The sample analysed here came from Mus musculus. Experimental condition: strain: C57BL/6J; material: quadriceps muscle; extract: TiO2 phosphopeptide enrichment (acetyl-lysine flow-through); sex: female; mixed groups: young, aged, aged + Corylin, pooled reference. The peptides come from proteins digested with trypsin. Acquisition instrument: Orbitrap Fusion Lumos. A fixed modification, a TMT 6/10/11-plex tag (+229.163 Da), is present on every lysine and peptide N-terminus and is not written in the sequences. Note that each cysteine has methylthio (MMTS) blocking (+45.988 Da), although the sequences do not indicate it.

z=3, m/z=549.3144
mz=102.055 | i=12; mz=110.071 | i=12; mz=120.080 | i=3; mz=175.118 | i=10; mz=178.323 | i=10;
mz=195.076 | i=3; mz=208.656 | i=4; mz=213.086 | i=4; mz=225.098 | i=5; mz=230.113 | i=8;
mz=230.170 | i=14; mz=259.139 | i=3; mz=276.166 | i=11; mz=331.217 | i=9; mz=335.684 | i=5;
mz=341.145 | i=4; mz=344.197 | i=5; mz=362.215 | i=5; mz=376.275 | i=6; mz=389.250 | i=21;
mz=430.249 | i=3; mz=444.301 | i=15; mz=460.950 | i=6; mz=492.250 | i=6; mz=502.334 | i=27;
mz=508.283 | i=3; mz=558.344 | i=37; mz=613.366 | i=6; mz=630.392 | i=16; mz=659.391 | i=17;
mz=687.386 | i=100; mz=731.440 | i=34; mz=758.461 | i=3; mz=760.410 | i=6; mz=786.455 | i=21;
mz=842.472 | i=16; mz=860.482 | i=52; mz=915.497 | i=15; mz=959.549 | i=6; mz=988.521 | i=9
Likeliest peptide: TINEVETQILTR (secure)
Modifications: only the fixed ones
Precursor error: -2.2 ppm
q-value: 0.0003
From protein: Alpha-actinin-2 (Actn2, Q9JI91)
Location: 734-745
Taxon: Mus musculus
Annotated peaks: 102.055 Imm-E | 175.118 y1 | 230.113 internal TQ | 230.170 tag ion | 259.139 y2-NH3 | 276.166 y2 | 331.217 b1 | 389.250 y3 | 444.301 b2 | 502.334 y4 | 558.344 b3 | 613.366 y5-NH3 | 630.392 y5 | 659.391 a4 | 687.386 b4 | 731.440 y6 | 758.461 a5 | 786.455 b5 | 842.472 y7-H2O | 860.482 y7 | 915.497 b6 | 959.549 y8